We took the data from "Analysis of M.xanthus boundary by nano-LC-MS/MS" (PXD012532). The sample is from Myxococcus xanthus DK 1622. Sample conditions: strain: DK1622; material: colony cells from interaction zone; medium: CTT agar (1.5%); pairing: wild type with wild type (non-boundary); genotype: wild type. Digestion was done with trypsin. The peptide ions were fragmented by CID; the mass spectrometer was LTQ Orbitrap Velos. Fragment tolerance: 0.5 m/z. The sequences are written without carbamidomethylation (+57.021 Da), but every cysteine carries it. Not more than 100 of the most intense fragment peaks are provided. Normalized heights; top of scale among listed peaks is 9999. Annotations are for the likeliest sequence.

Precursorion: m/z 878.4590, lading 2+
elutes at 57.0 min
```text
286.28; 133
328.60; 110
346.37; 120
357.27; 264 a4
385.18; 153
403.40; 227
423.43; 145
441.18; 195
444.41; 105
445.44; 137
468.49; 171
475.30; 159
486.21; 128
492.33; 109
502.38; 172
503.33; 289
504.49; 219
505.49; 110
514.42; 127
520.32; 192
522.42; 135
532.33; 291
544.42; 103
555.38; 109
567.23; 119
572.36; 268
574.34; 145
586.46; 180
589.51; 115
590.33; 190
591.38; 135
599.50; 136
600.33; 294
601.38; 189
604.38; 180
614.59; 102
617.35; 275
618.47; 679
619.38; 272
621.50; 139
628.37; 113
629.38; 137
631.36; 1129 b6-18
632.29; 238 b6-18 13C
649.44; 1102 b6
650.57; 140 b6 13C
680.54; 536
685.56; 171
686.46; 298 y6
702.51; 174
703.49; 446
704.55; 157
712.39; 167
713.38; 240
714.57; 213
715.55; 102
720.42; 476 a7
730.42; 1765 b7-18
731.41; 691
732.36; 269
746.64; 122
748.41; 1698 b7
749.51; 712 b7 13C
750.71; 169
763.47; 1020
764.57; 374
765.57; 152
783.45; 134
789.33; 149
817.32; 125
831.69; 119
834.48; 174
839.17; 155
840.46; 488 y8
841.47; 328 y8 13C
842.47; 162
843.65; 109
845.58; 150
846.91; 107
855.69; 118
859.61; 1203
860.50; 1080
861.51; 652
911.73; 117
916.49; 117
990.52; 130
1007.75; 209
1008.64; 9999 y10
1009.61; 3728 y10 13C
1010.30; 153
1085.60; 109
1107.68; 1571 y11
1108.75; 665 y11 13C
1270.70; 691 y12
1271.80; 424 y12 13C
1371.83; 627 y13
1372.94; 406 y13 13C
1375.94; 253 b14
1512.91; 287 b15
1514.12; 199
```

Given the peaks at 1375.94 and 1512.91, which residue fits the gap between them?
The gap amounts to 136.97; the matching residue is histidine (H) at residue mass 137.06.

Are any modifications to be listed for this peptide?
None.

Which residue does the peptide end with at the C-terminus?
K = lysine.

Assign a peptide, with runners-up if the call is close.
VEGVTYVPAGPAAYHPK
Match confidence: very high
Alternatives: n/a

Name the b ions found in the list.
b6, b7, b14 and b15.

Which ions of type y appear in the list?
y6, y8, y10, y11, y12 and y13.

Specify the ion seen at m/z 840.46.
m/z 840.46 is due to y8, that is, the last 8 residues (GPAAYHPK), charge 1+.